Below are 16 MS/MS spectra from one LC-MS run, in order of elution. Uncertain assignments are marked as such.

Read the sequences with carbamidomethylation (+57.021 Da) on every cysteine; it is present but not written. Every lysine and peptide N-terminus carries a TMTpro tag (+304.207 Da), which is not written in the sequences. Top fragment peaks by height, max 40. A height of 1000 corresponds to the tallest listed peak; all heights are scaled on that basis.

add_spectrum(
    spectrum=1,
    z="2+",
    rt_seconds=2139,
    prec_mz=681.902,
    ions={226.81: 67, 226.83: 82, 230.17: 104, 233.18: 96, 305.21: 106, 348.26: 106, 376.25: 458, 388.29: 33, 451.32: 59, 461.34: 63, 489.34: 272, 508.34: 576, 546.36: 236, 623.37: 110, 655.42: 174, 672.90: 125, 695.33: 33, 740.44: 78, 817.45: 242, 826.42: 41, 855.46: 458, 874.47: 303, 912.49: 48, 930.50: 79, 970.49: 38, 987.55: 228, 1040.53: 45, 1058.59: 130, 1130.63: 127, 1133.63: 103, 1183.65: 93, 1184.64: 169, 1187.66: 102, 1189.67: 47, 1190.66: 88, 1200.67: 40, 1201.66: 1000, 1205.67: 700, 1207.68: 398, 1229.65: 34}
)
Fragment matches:
| m/z | ion |
|---|---|
| 451.32 | y1 |
| 508.34 | y2 |
| 623.37 | y3 |
| 817.45 | y5 |
| 874.47 | y6 |
| 987.55 | y7 |
| 376.25 | b1 |
| 489.34 | b2 |
| 546.36 | b3 |
| 740.44 | b5 |
| 855.46 | b6 |
| 912.49 | b7 |
| 348.26 | a1 |
| 461.34 | a2 |
| 672.90 | precursor-18^2 |
| 305.21 | whole tag |
Sequence: ALGHGDGK (prob. 0.99)
Residues the ladder does not order: H4-G5

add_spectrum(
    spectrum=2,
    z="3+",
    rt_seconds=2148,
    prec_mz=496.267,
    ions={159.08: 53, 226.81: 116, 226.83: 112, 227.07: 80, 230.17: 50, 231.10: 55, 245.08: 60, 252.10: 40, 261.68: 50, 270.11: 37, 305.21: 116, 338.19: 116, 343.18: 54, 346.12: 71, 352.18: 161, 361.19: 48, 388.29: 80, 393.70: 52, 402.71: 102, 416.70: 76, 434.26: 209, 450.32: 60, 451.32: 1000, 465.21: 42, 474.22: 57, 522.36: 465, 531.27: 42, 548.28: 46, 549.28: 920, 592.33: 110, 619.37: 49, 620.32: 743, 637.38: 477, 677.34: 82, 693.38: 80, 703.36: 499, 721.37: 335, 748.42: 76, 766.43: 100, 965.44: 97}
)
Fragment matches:
| m/z | ion |
|---|---|
| 451.32 | y1 |
| 522.36 | y2 |
| 261.68 | y2^2 |
| 637.38 | y3 |
| 766.43 | y4 |
| 434.26 | b1 |
| 549.28 | b2 |
| 620.32 | b3 |
| 721.37 | b4 |
| 965.44 | b6 |
| 619.37 | y3-18 |
| 748.42 | y4-18 |
| 531.27 | b2-18 |
| 703.36 | b4-18 |
| 592.33 | a3 |
| 693.38 | a4 |
| 227.07 | ED-18 internal |
| 231.10 | TE internal |
| 245.08 | ED internal |
| 346.12 | TED internal |
| 305.21 | whole tag |
Sequence: EDATEDAK (prob. 0.99)
Residues the ladder does not order: none

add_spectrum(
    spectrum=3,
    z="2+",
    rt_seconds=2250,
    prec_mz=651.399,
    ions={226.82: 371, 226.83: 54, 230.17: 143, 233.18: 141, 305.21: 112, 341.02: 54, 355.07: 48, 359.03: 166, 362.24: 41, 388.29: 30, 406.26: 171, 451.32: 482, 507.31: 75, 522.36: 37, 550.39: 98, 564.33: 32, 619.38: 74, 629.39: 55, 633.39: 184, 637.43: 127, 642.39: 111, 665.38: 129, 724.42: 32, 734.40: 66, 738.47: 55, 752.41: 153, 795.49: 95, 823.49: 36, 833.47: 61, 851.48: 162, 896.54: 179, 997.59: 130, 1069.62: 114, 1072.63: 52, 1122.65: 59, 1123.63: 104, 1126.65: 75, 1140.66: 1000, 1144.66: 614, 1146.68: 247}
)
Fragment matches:
| m/z | ion |
|---|---|
| 451.32 | y1 |
| 550.39 | y2 |
| 637.43 | y3 |
| 738.47 | y4 |
| 795.49 | y5 |
| 896.54 | y6 |
| 406.26 | b1 |
| 507.31 | b2 |
| 564.33 | b3 |
| 665.38 | b4 |
| 752.41 | b5 |
| 851.48 | b6 |
| 734.40 | b5-18 |
| 833.47 | b6-18 |
| 724.42 | a5 |
| 823.49 | a6 |
| 642.39 | precursor-18^2 |
| 305.21 | whole tag |
Sequence: TTGTSVK (prob. 0.99)
Residues the ladder does not order: none

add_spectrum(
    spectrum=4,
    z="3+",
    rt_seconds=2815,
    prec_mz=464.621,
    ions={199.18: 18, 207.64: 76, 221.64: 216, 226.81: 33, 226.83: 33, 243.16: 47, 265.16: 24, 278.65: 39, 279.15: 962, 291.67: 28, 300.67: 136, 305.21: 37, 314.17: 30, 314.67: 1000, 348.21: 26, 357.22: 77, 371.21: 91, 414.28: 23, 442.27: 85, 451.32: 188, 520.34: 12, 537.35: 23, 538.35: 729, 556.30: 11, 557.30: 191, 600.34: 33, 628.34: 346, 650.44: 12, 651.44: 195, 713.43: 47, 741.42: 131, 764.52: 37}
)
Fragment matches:
| m/z | ion |
|---|---|
| 451.32 | y1 |
| 538.35 | y2 |
| 651.44 | y3 |
| 764.52 | y4 |
| 442.27 | b1 |
| 221.64 | b1^2 |
| 557.30 | b2 |
| 279.15 | b2^2 |
| 628.34 | b3 |
| 314.67 | b3^2 |
| 741.42 | b4 |
| 371.21 | b4^2 |
| 520.34 | y2-18 |
| 414.28 | a1 |
| 600.34 | a3 |
| 713.43 | a4 |
| 305.21 | whole tag |
Sequence: HDALISK (prob. 0.98)
Residues the ladder does not order: none

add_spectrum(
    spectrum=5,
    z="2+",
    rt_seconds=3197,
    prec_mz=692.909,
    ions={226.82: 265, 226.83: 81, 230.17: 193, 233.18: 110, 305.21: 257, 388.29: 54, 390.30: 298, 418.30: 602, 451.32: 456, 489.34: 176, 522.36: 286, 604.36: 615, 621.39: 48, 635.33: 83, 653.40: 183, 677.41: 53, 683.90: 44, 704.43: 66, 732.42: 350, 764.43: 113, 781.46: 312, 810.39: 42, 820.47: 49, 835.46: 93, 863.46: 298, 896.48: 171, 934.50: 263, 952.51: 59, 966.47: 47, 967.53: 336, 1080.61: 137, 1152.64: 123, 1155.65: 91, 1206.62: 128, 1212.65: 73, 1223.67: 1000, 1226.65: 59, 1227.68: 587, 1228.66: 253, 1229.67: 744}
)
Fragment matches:
| m/z | ion |
|---|---|
| 451.32 | y1 |
| 522.36 | y2 |
| 653.40 | y3 |
| 781.46 | y4 |
| 896.48 | y5 |
| 967.53 | y6 |
| 418.30 | b1 |
| 489.34 | b2 |
| 604.36 | b3 |
| 732.42 | b4 |
| 863.46 | b5 |
| 934.50 | b6 |
| 764.43 | y4-17 |
| 390.30 | a1 |
| 704.43 | a4 |
| 835.46 | a5 |
| 683.90 | precursor-18^2 |
| 305.21 | whole tag |
Sequence: IADQMAK (prob. 0.99)
Residues the ladder does not order: none

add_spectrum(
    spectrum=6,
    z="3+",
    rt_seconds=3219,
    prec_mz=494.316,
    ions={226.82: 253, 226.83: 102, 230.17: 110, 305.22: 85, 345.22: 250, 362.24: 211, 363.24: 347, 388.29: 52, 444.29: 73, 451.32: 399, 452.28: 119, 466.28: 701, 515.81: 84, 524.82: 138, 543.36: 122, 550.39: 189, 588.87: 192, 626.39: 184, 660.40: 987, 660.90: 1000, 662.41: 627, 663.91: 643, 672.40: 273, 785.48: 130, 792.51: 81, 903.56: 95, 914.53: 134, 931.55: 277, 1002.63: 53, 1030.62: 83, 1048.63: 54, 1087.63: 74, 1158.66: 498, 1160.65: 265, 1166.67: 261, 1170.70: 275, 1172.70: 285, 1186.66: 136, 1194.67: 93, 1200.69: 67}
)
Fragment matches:
| m/z | ion |
|---|---|
| 451.32 | y1 |
| 550.39 | y2 |
| 792.51 | y4 |
| 345.22 | b3^2 |
| 931.55 | b5 |
| 466.28 | b5^2 |
| 1030.62 | b6 |
| 515.81 | b6^2 |
| 662.41 | y3-17 |
| 543.36 | b2-17 |
| 672.40 | b3-17 |
| 785.48 | b4-17 |
| 914.53 | b5-17 |
| 903.56 | a5 |
| 1002.63 | a6 |
| 305.22 | whole tag |
Sequence: RVEIEVK (prob. 0.80)

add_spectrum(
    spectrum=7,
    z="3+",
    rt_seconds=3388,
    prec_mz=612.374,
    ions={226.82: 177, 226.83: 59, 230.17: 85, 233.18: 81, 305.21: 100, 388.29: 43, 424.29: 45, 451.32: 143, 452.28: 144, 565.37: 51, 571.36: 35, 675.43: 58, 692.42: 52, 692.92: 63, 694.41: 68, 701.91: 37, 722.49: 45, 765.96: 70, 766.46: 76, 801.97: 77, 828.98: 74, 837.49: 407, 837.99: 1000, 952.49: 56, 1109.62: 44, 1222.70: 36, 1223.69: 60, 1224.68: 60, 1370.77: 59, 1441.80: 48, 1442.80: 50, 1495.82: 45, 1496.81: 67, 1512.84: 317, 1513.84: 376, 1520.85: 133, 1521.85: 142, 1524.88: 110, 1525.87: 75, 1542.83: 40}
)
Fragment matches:
| m/z | ion |
|---|---|
| 451.32 | y1 |
| 571.36 | y4^2 |
| 692.42 | y6^2 |
| 452.28 | b1 |
| 565.37 | b2 |
| 694.41 | b3 |
| 952.49 | b5 |
| 424.29 | a1 |
| 305.21 | whole tag |
| 692.92 | y6^2 isotope |
Sequence: FIEEEKK (prob. 0.90)
Residues the ladder does not order: none

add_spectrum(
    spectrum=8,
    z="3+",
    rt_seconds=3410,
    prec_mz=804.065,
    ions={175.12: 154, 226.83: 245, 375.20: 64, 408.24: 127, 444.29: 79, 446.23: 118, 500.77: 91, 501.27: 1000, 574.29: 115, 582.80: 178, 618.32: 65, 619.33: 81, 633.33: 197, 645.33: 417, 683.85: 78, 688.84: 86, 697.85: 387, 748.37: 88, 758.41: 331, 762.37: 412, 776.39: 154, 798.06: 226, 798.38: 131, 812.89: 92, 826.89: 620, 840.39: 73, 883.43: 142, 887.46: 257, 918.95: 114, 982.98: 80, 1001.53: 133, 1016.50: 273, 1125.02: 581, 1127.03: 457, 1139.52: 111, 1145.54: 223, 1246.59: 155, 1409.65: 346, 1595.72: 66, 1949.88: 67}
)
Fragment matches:
| m/z | ion |
|---|---|
| 175.12 | y1 |
| 375.20 | y3 |
| 446.23 | y4 |
| 574.29 | y5 |
| 645.33 | y6 |
| 758.41 | y7 |
| 887.46 | y8 |
| 1016.50 | y9 |
| 1145.54 | y10 |
| 1246.59 | y11 |
| 1409.65 | y12 |
| 1595.72 | y14 |
| 1949.88 | y18 |
| 408.24 | b5^2 |
| 1001.53 | b7 |
| 501.27 | b7^2 |
| 582.80 | b8^2 |
| 633.33 | b9^2 |
| 697.85 | b10^2 |
| 762.37 | b11^2 |
| 826.89 | b12^2 |
| 883.43 | b13^2 |
| 918.95 | b14^2 |
| 982.98 | b15^2 |
| 688.84 | b10-18^2 |
| 798.06 | precursor-18^3 |
| 798.38 | precursor-17^3 |
Sequence: RPGAEADYTEEEIAQAAER (prob. 0.99)
Residues the ladder does not order: P2-E5, A6-D7, A17-E18

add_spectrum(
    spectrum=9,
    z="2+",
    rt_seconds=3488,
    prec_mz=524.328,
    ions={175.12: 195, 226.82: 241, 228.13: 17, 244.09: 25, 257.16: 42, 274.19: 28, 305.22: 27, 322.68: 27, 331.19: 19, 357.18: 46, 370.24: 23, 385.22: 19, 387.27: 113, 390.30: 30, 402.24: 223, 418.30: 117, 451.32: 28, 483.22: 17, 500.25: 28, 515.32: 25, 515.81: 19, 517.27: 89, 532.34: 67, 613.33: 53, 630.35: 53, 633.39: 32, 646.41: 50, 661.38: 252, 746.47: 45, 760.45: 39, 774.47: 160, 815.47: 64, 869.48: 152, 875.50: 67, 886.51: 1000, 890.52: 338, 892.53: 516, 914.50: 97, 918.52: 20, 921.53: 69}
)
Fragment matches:
| m/z | ion |
|---|---|
| 175.12 | y1 |
| 274.19 | y2 |
| 402.24 | y4 |
| 517.27 | y5 |
| 630.35 | y6 |
| 418.30 | b1 |
| 646.41 | b3 |
| 774.47 | b5 |
| 257.16 | y2-17 |
| 385.22 | y4-17 |
| 500.25 | y5-17 |
| 613.33 | y6-17 |
| 390.30 | a1 |
| 746.47 | a5 |
| 515.32 | precursor-18^2 |
| 515.81 | precursor-17^2 |
| 228.13 | AGV internal |
| 244.09 | DAG internal |
| 357.18 | LDAG internal |
| 305.22 | whole tag |
Sequence: LLDAGVR (prob. 0.50) / LIDAGVR (prob. 0.50)
The I/L forms fit the peaks equally well.

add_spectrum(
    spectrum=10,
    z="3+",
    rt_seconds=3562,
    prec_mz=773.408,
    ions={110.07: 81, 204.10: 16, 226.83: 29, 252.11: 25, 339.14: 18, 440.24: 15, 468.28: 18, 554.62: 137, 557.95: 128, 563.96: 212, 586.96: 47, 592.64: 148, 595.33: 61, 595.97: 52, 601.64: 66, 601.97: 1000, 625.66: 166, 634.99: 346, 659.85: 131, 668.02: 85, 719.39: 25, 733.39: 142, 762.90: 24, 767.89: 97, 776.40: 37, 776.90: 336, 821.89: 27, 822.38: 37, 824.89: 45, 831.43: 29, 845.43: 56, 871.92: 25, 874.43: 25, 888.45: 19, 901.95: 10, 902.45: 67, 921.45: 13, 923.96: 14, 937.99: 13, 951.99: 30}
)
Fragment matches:
| m/z | ion |
|---|---|
| 204.10 | y2 |
| 468.28 | b1 |
| 595.33 | b4^2 |
| 659.85 | b5^2 |
| 733.39 | b6^2 |
| 776.90 | b7^2 |
| 845.43 | b8^2 |
| 902.45 | b9^2 |
| 951.99 | b10^2 |
| 767.89 | b7-18^2 |
| 339.14 | SHN internal |
| 110.07 | immonium H |
Sequence: YCEKEFSHNVVLAN (prob. 0.99)
Residues the ladder does not order: C2-K4, V11-L12, A13-N14

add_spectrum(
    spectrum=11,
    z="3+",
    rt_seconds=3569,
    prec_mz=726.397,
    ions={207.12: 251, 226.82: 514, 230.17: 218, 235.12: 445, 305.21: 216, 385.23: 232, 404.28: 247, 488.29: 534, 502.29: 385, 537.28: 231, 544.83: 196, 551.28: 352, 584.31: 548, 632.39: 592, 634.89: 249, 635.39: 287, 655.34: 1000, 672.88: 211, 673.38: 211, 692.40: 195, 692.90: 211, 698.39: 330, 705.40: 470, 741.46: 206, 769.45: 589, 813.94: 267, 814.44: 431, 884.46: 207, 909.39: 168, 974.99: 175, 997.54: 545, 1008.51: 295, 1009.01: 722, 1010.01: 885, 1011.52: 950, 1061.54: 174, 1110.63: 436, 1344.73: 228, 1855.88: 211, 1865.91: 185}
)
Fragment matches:
| m/z | ion |
|---|---|
| 1061.54 | y9 |
| 404.28 | b1 |
| 632.39 | b3 |
| 769.45 | b4 |
| 385.23 | b4^2 |
| 502.29 | b6^2 |
| 672.88 | b9^2 |
| 884.46 | y8-64 |
| 997.54 | y9-64 |
| 1110.63 | y10-64 |
| 1344.73 | y12-64 |
| 741.46 | a4 |
| 305.21 | whole tag |
| 673.38 | b9^2 isotope |
Sequence: VVEHPHILDIAQQAM(+15.99)R (prob. 0.90)
Residues the ladder does not order: V2-E3, P5-H6, L8-D9, I10-R16

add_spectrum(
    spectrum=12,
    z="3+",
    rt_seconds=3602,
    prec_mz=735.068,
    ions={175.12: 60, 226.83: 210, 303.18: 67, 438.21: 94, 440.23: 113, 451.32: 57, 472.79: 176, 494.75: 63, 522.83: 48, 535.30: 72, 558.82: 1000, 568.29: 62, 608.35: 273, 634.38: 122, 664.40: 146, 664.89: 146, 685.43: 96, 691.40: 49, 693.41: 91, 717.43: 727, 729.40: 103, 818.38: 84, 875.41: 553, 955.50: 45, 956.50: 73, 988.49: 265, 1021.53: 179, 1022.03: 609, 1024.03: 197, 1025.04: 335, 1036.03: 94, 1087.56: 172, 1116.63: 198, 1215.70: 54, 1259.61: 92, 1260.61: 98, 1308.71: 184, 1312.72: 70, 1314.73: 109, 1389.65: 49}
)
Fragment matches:
| m/z | ion |
|---|---|
| 175.12 | y1 |
| 303.18 | y3 |
| 440.23 | y4 |
| 568.29 | y5 |
| 875.41 | y8 |
| 438.21 | y8^2 |
| 988.49 | y9 |
| 494.75 | y9^2 |
| 1087.56 | y10 |
| 1259.61 | y12 |
| 472.79 | b6^2 |
| 1116.63 | b8 |
| 558.82 | b8^2 |
| 1215.70 | b9 |
| 608.35 | b9^2 |
| 664.89 | b10^2 |
| 693.41 | b11^2 |
| 685.43 | b4-17 |
| 729.40 | precursor-17^3 |
| 1260.61 | y12 isotope |
Sequence: RVAALEGDVLGSYQHGAR (prob. 0.99)
Residues the ladder does not order: R1-E6, G7-D8, S12-Y13, G16-A17

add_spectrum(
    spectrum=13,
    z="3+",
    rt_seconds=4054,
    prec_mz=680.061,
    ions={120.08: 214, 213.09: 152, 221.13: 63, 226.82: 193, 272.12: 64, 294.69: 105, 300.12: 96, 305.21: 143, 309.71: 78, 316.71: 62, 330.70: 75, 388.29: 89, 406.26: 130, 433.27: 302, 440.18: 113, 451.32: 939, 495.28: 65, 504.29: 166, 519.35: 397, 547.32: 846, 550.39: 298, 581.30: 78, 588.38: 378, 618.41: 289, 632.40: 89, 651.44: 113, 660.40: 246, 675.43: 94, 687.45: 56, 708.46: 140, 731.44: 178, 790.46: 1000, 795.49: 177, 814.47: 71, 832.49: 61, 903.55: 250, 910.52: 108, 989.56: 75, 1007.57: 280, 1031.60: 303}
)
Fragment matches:
| m/z | ion |
|---|---|
| 451.32 | y1 |
| 550.39 | y2 |
| 651.44 | y3 |
| 708.46 | y4 |
| 795.49 | y5 |
| 910.52 | y6 |
| 1007.57 | y7 |
| 504.29 | y7^2 |
| 406.26 | b1 |
| 519.35 | b2 |
| 618.41 | b3 |
| 675.43 | b4 |
| 790.46 | b5 |
| 903.55 | b6 |
| 1031.60 | b7 |
| 989.56 | y7-18 |
| 495.28 | y7-18^2 |
| 213.09 | PD internal |
| 272.12 | VGD internal |
| 300.12 | PDS internal |
| 305.21 | whole tag |
Sequence: TLVGDLQPDSGTVK (prob. 0.99)
Residues the ladder does not order: none
Likely interfering peptide: QNLATFCQTWDDENVHK (4+, m/z 679.34): b2 547.32, y2 588.38, b3 660.40, y3 687.45, b4 731.44, b5 832.49

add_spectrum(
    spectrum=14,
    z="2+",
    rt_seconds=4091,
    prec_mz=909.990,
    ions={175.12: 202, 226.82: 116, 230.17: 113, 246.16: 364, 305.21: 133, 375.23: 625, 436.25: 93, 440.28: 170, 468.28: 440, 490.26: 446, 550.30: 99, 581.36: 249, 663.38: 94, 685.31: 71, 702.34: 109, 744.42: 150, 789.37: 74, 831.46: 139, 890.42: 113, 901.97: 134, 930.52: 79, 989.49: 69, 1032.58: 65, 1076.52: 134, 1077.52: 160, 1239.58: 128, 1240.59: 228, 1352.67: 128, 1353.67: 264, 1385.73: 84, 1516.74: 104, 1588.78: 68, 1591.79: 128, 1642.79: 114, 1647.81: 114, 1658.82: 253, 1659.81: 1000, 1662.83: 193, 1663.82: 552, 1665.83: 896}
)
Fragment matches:
| m/z | ion |
|---|---|
| 175.12 | y1 |
| 246.16 | y2 |
| 436.25 | b1 |
| 550.30 | b2 |
| 663.38 | b3 |
| 305.21 | whole tag |
Sequence: MNIIEANVATPDAR (prob. 0.90)
Residues the ladder does not order: I4-D12

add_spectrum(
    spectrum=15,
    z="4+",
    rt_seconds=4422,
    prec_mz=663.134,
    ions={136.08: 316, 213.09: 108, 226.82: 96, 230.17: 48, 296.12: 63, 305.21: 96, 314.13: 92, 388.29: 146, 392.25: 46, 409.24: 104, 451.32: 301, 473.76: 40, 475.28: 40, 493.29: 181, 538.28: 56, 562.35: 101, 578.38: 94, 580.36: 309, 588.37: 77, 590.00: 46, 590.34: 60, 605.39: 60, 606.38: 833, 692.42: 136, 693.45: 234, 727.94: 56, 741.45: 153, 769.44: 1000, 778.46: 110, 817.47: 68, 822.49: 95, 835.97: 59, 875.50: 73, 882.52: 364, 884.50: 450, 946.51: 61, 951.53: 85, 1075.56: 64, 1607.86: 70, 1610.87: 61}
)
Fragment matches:
| m/z | ion |
|---|---|
| 451.32 | y1 |
| 580.36 | y2 |
| 693.45 | y3 |
| 822.49 | y4 |
| 951.53 | y5 |
| 692.42 | y6^2 |
| 727.94 | y7^2 |
| 778.46 | y8^2 |
| 835.97 | y9^2 |
| 884.50 | y10^2 |
| 590.00 | y10^3 |
| 392.25 | b1 |
| 493.29 | b2 |
| 606.38 | b3 |
| 769.44 | b4 |
| 882.52 | b5 |
| 562.35 | y2-18 |
| 875.50 | y10-18^2 |
| 475.28 | b2-18 |
| 588.37 | b3-18 |
| 578.38 | a3 |
| 741.45 | a4 |
| 213.09 | PD internal |
| 296.12 | PDT-18 internal |
| 314.13 | PDT internal |
| 817.47 | PDTAK internal |
| 946.51 | PDTAKE internal |
| 136.08 | immonium Y |
| 305.21 | whole tag |
| 590.34 | y10^3 isotope |
Sequence: STLYLPDTAKEELEK (prob. 0.99)
Residues the ladder does not order: none

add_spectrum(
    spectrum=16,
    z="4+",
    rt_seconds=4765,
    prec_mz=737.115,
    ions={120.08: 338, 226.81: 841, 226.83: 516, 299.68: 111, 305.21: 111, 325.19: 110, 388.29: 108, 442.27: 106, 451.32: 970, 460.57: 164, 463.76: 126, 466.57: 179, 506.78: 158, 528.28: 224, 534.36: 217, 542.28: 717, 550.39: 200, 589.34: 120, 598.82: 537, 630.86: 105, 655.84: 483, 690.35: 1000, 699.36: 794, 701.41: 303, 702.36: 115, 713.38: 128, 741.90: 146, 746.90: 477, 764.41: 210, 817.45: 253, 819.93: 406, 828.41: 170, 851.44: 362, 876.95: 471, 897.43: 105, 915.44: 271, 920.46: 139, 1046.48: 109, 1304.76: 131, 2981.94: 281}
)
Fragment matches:
| m/z | ion |
|---|---|
| 451.32 | y1 |
| 299.68 | y2^2 |
| 713.38 | y3 |
| 828.41 | y4 |
| 915.44 | y5 |
| 1046.48 | y6 |
| 442.27 | b1 |
| 589.34 | b2 |
| 817.45 | b4 |
| 542.28 | b6^2 |
| 598.82 | b7^2 |
| 655.84 | b8^2 |
| 699.36 | b9^2 |
| 466.57 | b9^3 |
| 819.93 | b11^2 |
| 876.95 | b12^2 |
| 534.36 | y2-64 |
| 764.41 | y4-64 |
| 851.44 | y5-64 |
| 897.43 | y5-18 |
| 690.35 | b9-18^2 |
| 746.90 | b10-18^2 |
| 120.08 | immonium F |
| 305.21 | whole tag |
Sequence: HFIDHEINSIQNFMSDDM(+15.99)K (prob. 0.99)
Residues the ladder does not order: I3-D4, H5-E6, I10-Q11

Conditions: Cleavage enzyme: trypsin. Instrument: Orbitrap Fusion Lumos.